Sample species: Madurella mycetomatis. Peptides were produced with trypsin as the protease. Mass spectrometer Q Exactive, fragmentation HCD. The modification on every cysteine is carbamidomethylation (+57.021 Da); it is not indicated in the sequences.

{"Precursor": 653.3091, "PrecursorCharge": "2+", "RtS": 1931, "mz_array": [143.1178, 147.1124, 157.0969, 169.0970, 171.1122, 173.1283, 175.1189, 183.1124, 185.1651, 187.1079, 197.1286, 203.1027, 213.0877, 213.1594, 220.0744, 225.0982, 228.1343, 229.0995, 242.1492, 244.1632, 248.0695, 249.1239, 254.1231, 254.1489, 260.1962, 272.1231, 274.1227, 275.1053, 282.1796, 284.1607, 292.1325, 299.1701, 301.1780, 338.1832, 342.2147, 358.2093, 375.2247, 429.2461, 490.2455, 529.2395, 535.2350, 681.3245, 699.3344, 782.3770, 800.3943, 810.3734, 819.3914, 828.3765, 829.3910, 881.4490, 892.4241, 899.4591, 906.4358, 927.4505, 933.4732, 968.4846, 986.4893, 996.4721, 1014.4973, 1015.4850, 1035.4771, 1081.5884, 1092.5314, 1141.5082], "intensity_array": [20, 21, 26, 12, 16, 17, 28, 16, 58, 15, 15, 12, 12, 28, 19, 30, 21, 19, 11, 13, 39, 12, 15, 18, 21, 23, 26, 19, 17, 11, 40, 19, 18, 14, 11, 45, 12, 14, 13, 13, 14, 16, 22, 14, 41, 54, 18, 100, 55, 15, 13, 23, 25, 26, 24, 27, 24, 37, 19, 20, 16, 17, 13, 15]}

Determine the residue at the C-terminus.
Residue: leucine or isoleucine (L/I).

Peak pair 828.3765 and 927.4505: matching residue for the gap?
The gap is 99.0740, which matches valine (V), residue mass 99.0684.

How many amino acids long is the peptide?
11 residues long.

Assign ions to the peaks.
274.12 [y2-H2O+], 292.13 [y2+], 529.24 [int(NREE)], 681.32 [b6-H2O+], 699.33 [b6+], 800.39 [a7+], 810.37 [b7-H2O+], 828.38 [b7+], 892.42 [y7+], 899.46 [a8+], 927.45 [b8+], 986.49 [a9+], 996.47 [b9-H2O+], 1014.50 [b9+]

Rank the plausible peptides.
EGLNREEVSCL, high

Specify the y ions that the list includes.
y2 and y7.